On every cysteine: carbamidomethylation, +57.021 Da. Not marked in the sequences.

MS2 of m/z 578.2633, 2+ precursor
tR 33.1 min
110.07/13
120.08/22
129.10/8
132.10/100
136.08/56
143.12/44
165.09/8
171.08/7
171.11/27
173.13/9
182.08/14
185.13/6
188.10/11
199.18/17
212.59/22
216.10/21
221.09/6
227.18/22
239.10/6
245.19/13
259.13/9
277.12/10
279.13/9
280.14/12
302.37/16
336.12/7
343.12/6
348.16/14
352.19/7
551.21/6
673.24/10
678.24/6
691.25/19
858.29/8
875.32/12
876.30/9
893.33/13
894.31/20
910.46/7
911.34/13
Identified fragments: 132.10 y1 | 245.19 y2 | 216.10 b2 | 691.25 b7 | 911.34 b9 | 227.18 y2-H2O | 673.24 b7-H2O | 893.33 b9-H2O | 894.31 b9-NH3 | 188.10 a2 | 143.12 int GI-CO | 171.11 int GI | 221.09 int YG | 336.12 int DYG | 136.08 Y immonium
Possible peptides:
* NTDGSTDYGIL - 80%
Precursor neutral mass: 1154.512 Da

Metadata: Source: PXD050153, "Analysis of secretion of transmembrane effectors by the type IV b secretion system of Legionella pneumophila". Sample origin: Legionella pneumophila. Digestion: trypsin. Spectra were acquired by HCD fragmentation; the instrument was Q Exactive.